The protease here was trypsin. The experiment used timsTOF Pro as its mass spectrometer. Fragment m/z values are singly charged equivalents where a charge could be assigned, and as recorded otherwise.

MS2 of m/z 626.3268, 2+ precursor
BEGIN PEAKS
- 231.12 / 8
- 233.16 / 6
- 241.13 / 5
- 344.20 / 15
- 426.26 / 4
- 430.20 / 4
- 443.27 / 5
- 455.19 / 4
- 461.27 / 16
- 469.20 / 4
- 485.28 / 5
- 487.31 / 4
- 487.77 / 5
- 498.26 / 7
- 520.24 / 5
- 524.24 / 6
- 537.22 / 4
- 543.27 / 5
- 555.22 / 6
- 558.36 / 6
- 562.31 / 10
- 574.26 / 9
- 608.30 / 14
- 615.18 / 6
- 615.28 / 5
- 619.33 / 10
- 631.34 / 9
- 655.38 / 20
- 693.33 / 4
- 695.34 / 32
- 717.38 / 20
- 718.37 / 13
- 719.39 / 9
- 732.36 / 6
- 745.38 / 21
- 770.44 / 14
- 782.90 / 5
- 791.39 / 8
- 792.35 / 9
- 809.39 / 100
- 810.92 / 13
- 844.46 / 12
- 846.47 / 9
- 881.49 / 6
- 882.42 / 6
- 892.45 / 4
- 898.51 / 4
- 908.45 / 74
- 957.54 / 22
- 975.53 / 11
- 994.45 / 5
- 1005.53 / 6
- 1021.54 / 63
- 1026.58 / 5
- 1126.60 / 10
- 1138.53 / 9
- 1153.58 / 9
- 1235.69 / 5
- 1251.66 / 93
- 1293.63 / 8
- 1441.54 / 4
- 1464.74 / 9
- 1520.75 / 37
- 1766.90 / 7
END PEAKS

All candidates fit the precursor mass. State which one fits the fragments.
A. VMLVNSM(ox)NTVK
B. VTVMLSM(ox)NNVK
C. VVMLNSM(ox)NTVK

A, which is VMLVNSM(ox)NTVK.

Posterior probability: 0.99
Assignments: 231.12 (b2), 344.20 (b3), 443.27 (b4), 461.27 (y4), 608.30 (y5), 631.34 (y6-CH4SO), 695.34 (y6), 745.38 (y7-CH4SO), 791.39 (b7), 792.35 (y7-NH3), 809.39 (y7), 908.45 (y8), 957.54 (y9-CH4SO), 1021.54 (y9)